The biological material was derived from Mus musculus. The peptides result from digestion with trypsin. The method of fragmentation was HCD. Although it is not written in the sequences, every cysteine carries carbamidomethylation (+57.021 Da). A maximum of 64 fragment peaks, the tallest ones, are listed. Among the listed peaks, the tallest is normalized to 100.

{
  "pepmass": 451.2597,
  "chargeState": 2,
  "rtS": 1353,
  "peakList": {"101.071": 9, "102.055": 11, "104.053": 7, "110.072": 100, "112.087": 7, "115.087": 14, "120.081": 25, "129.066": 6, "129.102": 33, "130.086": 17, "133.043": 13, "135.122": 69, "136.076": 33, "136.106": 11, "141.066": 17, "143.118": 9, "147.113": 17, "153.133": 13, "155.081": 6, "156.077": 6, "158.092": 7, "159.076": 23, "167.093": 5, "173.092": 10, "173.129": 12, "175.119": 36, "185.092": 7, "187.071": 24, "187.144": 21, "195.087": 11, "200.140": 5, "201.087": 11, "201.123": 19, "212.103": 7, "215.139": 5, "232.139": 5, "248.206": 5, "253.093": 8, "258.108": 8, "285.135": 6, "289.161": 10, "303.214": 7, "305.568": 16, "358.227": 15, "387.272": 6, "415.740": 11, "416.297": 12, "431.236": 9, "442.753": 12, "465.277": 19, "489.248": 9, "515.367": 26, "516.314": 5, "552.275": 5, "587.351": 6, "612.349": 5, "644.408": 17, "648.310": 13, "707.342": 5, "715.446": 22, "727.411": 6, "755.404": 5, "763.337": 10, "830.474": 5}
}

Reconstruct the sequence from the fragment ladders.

The neutral mass of the precursor (m/z 451.2597, 2+) is 900.505 Da.

y series, C-terminal end first, starting from the mass of water plus a proton (19.018):
y1 147.113: +128.095 = K
y2 303.214: +156.101 = R
y3 416.297: +113.083 = L/I
y4 515.367: +99.070 = V
y5 644.408: +129.041 = E
y6 715.446: +71.038 = A
y7 830.474: +115.028 = D
End of the y ladder to MH+: 71.04 = A

b series read N-terminus first; origin at a proton (1.007):
b(n) 187.071: +186.064 = tentatively W, or A + D, or E + G, order unknown
b(n) 258.108: +71.037 = A
b(n) 755.404: +497.296 = a stretch of undetermined residues
Subtract the last b ion from the whole peptide (MH+, less water): 128.10 = K

Record: peptide ADAEVLRK, matched; mass 900.503 Da, calculated. Caveat: nothing in these steps tells L from I.

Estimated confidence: near certain
Annotation:
102.055  imm. E
112.087  imm. R-NH3
129.102  y_1-H2O
130.086  y_1-NH3
147.113  y_1
159.076  a_2
187.071  b_2
258.108  b_3
303.214  y_2
358.227  y_6(2+)
415.740  y_7(2+)
416.297  y_3
515.367  y_4
644.408  y_5
715.446  y_6
727.411  a_7
755.404  b_7
830.474  y_7